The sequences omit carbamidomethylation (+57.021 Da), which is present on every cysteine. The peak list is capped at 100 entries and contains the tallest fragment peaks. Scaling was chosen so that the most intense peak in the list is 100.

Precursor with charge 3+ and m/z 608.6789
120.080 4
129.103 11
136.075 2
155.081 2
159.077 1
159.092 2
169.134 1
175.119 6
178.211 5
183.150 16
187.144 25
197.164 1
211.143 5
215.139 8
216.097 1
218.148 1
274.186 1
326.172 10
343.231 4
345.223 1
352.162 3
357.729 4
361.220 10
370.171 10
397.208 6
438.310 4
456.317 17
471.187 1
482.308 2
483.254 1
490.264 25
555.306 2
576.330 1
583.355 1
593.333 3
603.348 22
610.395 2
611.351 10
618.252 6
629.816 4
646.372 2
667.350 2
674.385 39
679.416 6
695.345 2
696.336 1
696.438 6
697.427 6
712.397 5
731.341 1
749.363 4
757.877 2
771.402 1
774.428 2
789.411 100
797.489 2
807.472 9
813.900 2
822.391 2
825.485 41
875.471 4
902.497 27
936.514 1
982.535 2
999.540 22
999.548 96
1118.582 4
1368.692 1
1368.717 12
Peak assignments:
175.119 → y1+ +R
274.186 → y2+ +V
361.220 → y3+ +S
490.264 → y4+ +E
603.348 → y5+ +I
674.385 → y6+ +A
789.411 → y7+ +D
902.497 → y8+ +L
999.548 → y9+ +P
1368.717 → y13+
215.139 → b2+ +TL
343.231 → b3+ +K
456.317 → b4+ +L
610.395 → b6+ +PG
697.427 → b7+ +S
825.485 → b8+ +Q
611.351 → b12++
771.402 → y7-H2O+
555.306 → y10-H2O++
438.310 → b4-H2O+
679.416 → b7-H2O+
807.472 → b8-H2O+
187.144 → a2+
797.489 → a8+
155.081 → int PG
183.150 → int LP-CO
211.143 → int LP
216.097 → int SQ
326.172 → int PLD
370.171 → int PGSQ
397.208 → int PLDA
ID: TLKLPGSQPLDAIESVR
P(correct): 99%
Monoisotopic mass: 1823.0153 Da | Error: -0.2 ppm | Matched intensity: 82% | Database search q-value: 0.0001 | Measured neutral mass: 1823.015 Da | Stretches of unproven order: T1-L2, P5-G6

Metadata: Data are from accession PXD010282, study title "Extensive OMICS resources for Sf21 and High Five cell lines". Species listed for the study: Spodoptera frugiperda and Trichoplusia ni. The sample: strain: High Five; material: cells; extract: tryptic peptides, high pH reversed-phase prefractionated; method: MaxQuant Andromeda peak list, HCD FTMS. Digestion was done with trypsin. Peaks come from MaxQuant's processed lists, in which most multiply charged fragments are given as 1+.